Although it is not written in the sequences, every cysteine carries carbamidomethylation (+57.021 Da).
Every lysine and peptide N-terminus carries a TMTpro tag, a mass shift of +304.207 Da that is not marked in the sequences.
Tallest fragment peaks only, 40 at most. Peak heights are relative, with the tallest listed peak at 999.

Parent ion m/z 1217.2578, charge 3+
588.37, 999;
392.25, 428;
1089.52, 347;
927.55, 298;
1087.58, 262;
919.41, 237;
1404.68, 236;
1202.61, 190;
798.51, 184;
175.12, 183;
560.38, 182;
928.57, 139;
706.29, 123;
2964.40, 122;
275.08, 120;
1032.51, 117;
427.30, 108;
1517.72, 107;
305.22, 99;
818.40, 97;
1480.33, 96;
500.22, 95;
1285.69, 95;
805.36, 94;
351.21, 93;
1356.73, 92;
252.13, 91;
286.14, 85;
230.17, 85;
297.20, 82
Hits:
#1 SPVPLECPTACTCNLQISDLGLNVNCQER, probability 99%
Mods: only the fixed ones; Formula: C144[13C]7H250N42[15N]2O52S4; Error: +5.1 ppm; Share of listed intensity explained: 82%; Organism: Mus musculus; Observed mass: 3648.752 Da
Fragment ions:
175.12,y1
275.08,internal CN
286.14,internal DLG
305.22,whole tag
392.25,b1
560.38,a3
588.37,b3
706.29,y5
798.51,b5
805.36,y6
919.41,y7
927.55,b6
1032.51,y8
1087.58,b7
1089.52,y9
1202.61,y10
1285.69,b9
1356.73,b10
1404.68,y12
1517.72,y13

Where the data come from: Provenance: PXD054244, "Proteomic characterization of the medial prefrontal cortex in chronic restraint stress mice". Sample from Mus musculus. Recorded for this sample: material: medial prefrontal cortex. Cleavage enzyme: trypsin. Spectrometer: Orbitrap Fusion Lumos.